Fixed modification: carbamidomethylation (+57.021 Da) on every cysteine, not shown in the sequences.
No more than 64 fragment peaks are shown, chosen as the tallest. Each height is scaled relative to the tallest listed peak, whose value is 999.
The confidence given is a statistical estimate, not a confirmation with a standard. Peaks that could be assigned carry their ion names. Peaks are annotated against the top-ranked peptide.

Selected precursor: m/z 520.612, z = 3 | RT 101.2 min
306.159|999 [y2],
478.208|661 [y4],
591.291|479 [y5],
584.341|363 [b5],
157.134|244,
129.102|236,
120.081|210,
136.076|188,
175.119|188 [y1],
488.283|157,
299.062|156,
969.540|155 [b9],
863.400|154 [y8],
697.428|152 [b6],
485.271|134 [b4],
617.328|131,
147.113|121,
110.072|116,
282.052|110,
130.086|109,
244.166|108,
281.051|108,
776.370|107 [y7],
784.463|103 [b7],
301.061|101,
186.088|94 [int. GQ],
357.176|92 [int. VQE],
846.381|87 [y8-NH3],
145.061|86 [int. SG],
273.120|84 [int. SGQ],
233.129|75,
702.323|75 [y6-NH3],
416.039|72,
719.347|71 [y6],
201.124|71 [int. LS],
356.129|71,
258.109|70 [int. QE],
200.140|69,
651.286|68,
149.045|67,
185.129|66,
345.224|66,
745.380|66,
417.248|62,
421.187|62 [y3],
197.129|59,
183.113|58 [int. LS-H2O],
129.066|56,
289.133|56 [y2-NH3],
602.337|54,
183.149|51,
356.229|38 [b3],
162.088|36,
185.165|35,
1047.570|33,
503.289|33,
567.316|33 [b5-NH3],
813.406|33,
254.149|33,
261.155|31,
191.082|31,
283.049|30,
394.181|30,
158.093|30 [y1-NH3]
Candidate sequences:
1. KVQEVLSGQLGDMR (confident, 99%)
Formula: C65H114N20O22S | Theoretical neutral mass: 1558.8137 Da | Matched intensity: 58% | Backbone bonds with an ion: 11 of 13 | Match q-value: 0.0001 | Measured neutral mass: 1558.814 Da | Order not fixed by the main ion series: K1-Q3

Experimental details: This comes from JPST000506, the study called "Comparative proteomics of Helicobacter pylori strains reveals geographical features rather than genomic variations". Experimental condition: organism: Helicobacter pylori. Proteolysis was carried out with trypsin.